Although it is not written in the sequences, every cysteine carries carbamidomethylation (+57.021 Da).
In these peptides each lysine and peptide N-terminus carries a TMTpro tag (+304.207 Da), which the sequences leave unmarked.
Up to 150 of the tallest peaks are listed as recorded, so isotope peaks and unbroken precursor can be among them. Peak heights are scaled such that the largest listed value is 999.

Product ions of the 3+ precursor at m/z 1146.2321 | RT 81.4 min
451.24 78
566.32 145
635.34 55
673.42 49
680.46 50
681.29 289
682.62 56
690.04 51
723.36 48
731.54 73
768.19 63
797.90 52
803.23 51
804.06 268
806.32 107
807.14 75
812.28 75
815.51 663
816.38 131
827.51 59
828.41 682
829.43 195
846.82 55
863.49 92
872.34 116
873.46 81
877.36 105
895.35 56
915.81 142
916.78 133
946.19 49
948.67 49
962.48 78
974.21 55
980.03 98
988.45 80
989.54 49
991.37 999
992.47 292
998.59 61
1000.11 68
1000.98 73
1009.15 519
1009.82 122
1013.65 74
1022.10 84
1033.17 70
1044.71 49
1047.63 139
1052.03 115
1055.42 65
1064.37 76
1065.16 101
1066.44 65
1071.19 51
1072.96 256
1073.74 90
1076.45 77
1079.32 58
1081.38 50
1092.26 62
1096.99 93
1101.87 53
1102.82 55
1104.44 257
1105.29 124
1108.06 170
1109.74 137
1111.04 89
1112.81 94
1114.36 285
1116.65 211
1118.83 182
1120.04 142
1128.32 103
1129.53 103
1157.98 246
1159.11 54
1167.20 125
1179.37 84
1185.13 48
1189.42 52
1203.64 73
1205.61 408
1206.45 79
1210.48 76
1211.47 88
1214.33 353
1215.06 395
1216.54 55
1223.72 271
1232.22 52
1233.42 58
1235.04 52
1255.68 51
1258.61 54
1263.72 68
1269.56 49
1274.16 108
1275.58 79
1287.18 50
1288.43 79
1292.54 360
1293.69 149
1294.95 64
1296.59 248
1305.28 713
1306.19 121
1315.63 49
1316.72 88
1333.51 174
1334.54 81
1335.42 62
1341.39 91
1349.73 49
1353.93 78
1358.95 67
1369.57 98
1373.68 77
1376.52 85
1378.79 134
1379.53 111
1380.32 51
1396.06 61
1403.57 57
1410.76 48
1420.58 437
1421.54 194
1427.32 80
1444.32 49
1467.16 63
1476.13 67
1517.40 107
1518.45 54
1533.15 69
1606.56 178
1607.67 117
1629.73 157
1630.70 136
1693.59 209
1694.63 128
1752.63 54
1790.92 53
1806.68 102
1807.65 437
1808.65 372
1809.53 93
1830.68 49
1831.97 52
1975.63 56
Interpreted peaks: y1 = 451.24 | y2 = 566.32 | y3 = 681.29 | y4 = 828.41 | y6 = 1104.44 | y7 = 1205.61 | y8 = 1333.51 | y11 = 1629.73 | y11²⁺ = 815.51 | y12²⁺ = 872.34 | y13²⁺ = 915.81 | y14²⁺ = 1009.15 | y15²⁺ = 1072.96 | y23²⁺ = 1517.40 | b5 = 877.36 | b8 = 1179.37 | b9 = 1292.54 | b10 = 1420.58 | b11 = 1606.56 | b12 = 1693.59 | b13 = 1807.65 | b15²⁺ = 988.45 | b17²⁺ = 1116.65 | b18²⁺ = 1167.20 | b20²⁺ = 1305.28 | b21²⁺ = 1378.79 | y8-H2O = 1315.63 | y12-H2O²⁺ = 863.49 | b9-NH3 = 1275.58 | b10-NH3 = 1403.57 | b13-H2O²⁺ = 895.35 | b18-H2O²⁺ = 1157.98 | b21-H2O²⁺ = 1369.57 | b22-H2O²⁺ = 1427.32 | y5 or b6 = 991.37 | y18²⁺ or b19²⁺ = 1223.72 | y4 13C = 829.43 | y6 13C = 1105.29 | y7 13C = 1206.45 | b9 13C = 1293.69 | y8 13C = 1334.54 | b10 13C = 1421.54 | b11 13C = 1607.67 | y11 13C = 1630.70 | b12 13C = 1694.63 | b13 13C = 1808.65
Best hit: VDQN(+0.98)DNTSLQWSNPAQQTLYFDDK (prob. 0.70); else VDQNDN(+0.98)TSLQWSNPAQQTLYFDDK (prob. 0.10); else VDQ(+0.98)NDNTSLQWSNPAQQTLYFDDK (prob. 0.10)
The fragments leave the site open.
Protein's organism: Homo sapiens

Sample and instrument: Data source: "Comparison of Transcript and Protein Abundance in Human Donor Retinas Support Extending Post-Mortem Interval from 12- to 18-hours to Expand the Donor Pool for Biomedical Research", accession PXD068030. This sample is of Homo sapiens origin. Experimental condition: material: retina (macular punch inferior to fovea); mixed in multiplex: post-mortem interval 12 h and 18 h, 7 donors; fraction: high pH fraction 25% acetonitrile. Enzymatic digestion was performed using trypsin. Note that the data were acquired on Orbitrap Eclipse with CID fragmentation. Fragment tolerance: 0.5 m/z.